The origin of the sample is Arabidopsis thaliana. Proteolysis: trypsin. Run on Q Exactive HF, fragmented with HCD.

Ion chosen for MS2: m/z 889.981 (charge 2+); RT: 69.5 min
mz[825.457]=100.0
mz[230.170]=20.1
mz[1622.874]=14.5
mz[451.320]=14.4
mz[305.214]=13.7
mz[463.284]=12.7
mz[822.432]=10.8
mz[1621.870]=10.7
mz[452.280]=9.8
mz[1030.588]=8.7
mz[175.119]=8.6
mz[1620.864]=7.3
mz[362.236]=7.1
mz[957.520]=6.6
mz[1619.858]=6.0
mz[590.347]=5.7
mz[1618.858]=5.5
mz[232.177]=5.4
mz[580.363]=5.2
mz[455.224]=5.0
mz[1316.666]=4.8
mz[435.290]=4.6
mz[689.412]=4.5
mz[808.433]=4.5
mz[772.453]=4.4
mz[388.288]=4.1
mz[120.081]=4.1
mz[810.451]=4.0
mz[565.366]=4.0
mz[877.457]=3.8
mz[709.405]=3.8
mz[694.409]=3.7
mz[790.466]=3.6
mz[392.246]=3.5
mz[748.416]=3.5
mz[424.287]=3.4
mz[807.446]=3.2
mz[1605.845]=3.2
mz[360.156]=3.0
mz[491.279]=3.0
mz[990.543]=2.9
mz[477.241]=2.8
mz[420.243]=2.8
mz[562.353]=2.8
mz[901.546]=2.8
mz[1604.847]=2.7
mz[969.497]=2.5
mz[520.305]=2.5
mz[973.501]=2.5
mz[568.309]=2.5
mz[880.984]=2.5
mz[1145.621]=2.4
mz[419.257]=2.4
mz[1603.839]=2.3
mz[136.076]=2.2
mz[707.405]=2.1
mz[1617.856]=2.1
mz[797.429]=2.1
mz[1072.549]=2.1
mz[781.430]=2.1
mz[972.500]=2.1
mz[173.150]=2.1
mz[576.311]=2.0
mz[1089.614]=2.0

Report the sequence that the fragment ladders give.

The precursor at m/z 889.981 with charge 2+ has a neutral mass of 1777.947 Da.

For the y series, read from the C-terminus and start from water plus a proton (19.018):
y1 451.320: +432.302 = K(+304.21)
y2 580.363: +129.043 = E
y3 709.405: +129.042 = E
y4 810.451: +101.046 = T
y5 957.520: +147.069 = F
y6 1072.549: +115.029 = D
y8 1316.666: +244.117 = a gap that could be F + P, or L/I + M
The whole peptide (MH+) lies 462.29 above the last y ion, matching a gap that could be A + S, or G + T, after taking off the terminal +304.21

b ladder, read from the N-terminal end, beginning with a proton (1.007):
b1 362.236: +361.229 = G with the terminal +304.21
b2 463.284: +101.048 = T
b4 707.405: +244.121 = a gap that could be F + P, or L/I + M
b5 822.432: +115.027 = D
b6 969.497: +147.065 = F

These steps get as far as [TMTpro]-GT[244.121]DFTEEK[TMTpro], leaving the gaps open.

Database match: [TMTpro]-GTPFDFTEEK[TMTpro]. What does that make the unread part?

The gap of 244.121 is PF, calculated 244.121.
Calculated mass 1777.938 Da; observed 1777.947 Da.

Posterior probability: 0.99
Ion assignments: F immonium 120.08; cleaved tag 305.21; int(PFD) 360.16; b1 362.24; a2 435.29; y1 451.32; b2 463.28; y2-H2O 562.35; y2 580.36; b4 707.41; y3 709.41; y4 810.45; b5 822.43; y5 957.52; b6 969.50; y6 1072.55; y8 1316.67